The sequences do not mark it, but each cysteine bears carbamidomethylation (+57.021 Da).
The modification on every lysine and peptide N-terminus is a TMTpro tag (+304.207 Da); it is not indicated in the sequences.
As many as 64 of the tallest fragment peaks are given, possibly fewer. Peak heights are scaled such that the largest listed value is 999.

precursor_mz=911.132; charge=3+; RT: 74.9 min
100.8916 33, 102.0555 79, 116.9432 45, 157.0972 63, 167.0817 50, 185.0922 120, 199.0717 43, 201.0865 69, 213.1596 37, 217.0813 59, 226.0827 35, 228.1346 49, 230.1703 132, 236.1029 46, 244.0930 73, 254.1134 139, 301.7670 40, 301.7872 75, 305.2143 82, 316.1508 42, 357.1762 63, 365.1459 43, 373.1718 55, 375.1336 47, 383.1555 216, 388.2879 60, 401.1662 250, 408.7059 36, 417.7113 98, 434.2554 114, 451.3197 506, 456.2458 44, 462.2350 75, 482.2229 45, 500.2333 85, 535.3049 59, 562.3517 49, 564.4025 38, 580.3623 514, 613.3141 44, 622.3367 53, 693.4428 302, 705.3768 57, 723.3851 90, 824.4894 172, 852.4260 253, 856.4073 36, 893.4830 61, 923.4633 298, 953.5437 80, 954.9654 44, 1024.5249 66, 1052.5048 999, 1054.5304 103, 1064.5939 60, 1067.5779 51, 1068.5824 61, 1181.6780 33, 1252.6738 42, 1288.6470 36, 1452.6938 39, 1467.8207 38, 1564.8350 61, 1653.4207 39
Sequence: ETSTEAEPSSEVLNEMIEK (confidence 99%)
PTMs: only the fixed ones
Molecular formula: C103[13C]14H193N23[15N]4O44S
Calculated monoisotopic mass: 2730.3767 Da
Explained intensity: 72%
Cleavages seen: 12 of 18
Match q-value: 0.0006
Measured neutral mass: 2730.374 Da
Residues whose order the peaks leave open: P8-L13, N14-E15
Interpreted peaks: 1052.5048 b7 | 580.3623 y2 | 451.3197 y1 | 693.4428 y3 | 923.4633 b6 | 852.4260 b5 | 401.1662 EPSS internal | 824.4894 y4 | 185.0922 PS internal | 434.2554 b1 | 723.3851 b4 | 500.2333 PSSEV internal | 305.2143 intact tag | 102.0555 immonium E | 244.0930 NE internal | 201.0865 EA internal | 157.0972 PS-CO internal | 357.1762 LNE internal | 1564.8350 y11-H2O | 1068.5824 y6 isotope | 535.3049 b2 | 217.0813 SE internal | 705.3768 b4-H2O | 622.3367 b3 | 1067.5779 y6 | 167.0817 PS-H2O internal | 228.1346 LN internal | 562.3517 y2-H2O | 375.1336 NEM internal | 456.2458 EVLN internal | 199.0717 SE-H2O internal | 316.1508 SEV internal | 213.1596 VL internal | 226.0827 NE-H2O internal

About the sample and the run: Species of origin: Arabidopsis thaliana. The study asks how autophagy contributes to acquired thermotolerance in Arabidopsis lacking the HSP70 co-chaperone FES1a. atg7 and atg7 fes1a seedlings were heat-acclimated, exposed to lethal heat stress and allowed to recover for 24 h, with unstressed seedlings as controls, in three biological replicates. Proteomes were compared by TMT quantitative proteomics. Sample conditions: material: seedlings; medium: MS solid medium. Enzyme: trypsin. Which instrument and fragmentation? Q Exactive HF and HCD.